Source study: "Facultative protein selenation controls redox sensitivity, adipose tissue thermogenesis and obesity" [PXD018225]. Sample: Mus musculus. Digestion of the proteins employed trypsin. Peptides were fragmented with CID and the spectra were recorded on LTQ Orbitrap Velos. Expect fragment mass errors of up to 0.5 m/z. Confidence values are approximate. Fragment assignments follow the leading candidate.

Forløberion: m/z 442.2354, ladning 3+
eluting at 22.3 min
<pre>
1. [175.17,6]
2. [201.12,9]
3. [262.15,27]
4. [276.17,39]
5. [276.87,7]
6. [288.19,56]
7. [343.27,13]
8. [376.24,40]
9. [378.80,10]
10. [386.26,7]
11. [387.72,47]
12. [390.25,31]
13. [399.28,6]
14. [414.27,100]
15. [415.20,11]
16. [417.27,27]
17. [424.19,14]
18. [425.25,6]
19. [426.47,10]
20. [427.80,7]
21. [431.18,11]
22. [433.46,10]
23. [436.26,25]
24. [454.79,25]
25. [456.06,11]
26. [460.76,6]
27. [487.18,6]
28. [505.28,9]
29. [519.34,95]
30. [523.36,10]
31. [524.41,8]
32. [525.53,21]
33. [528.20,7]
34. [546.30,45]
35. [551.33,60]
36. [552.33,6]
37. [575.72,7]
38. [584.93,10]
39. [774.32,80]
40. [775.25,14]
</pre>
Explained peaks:
  175.17 y1 +R
  288.19 y2 +L
  417.27 y3 +E
  546.30 y4 +E
  774.32 y5 +C(nem)
  387.72 y5++
  456.06 y6++ +H
  343.27 b1 +(tmt)-L
  414.27 b2 +A
  551.33 b3 +H
  276.17 b3++
  390.25 b4++ +C(nem)
  454.79 b5++ +E
  519.34 b6++ +E
  575.72 b7++ +L
  399.28 y3-H2O
  528.20 y4-H2O
  378.80 y5-H2O++
  386.26 a2
  523.36 a3
  436.26 p-H2O+++
  415.20 b2 13C
  552.33 b3 13C
  775.25 y5 13C
Candidate: (tmt)-LAHC(nem)EELR
Conf.: near certain, 99%
Mods: a TMT 6/10/11-plex tag on the N-terminus and N-ethylmaleimide on C4 | Calculated monoisotopic mass: 1323.6808 Da | Precursor mass error: +2.7 ppm | Backbone bonds with an ion: 7 of 7 | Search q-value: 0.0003 | From protein: Eukaryotic translation initiation factor 5B (Eif5b, Q05D44) | Species: Mus musculus